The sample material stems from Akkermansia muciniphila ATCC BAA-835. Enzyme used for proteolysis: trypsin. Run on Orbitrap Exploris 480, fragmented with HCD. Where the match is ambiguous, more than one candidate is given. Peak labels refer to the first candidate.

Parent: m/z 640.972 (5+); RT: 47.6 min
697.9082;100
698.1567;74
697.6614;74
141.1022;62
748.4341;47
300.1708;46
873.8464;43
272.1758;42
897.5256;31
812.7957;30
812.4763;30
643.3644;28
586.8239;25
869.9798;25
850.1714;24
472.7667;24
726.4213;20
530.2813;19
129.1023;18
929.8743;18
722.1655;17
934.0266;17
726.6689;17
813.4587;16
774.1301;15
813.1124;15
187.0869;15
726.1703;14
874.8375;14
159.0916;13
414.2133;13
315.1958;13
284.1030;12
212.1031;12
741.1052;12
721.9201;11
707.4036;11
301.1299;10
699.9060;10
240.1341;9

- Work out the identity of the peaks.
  [(159.09, "imm W"), (212.10, "int(NP)"), (240.13, "int(PAA)"), (272.18, "a2"), (300.17, "b2"), (301.13, "int(WN)"), (315.20, "y6(2+)"), (414.21, "b3"), (472.77, "y9(2+)"), (530.28, "y10(2+)"), (586.82, "y11(2+)"), (643.36, "y12(2+)"), (699.91, "y13(2+)"), (741.11, "y20(3+)"), (748.43, "y14(2+)"), (774.13, "y21(3+)"), (812.48, "y22(3+)"), (850.17, "y23(3+)"), (869.98, "y16(2+)"), (873.85, "y24(3+)"), (897.53, "y25(3+)"), (929.87, "y26(3+)"), (934.03, "y17(2+)")]

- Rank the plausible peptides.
  LWNPAALDVLLKKNEPLLLDVTDRAGVAR, 99%

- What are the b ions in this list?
  b2 and b3.

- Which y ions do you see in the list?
  y6, y9, y10, y11, y12, y13, y14, y16, y17, y20, y21, y22, y23, y24, y25 and y26.

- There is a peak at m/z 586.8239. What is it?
  Ion y11(2+) is the peak at m/z 586.8239: the last 11 residues (LDVTDRAGVAR), charge 2+.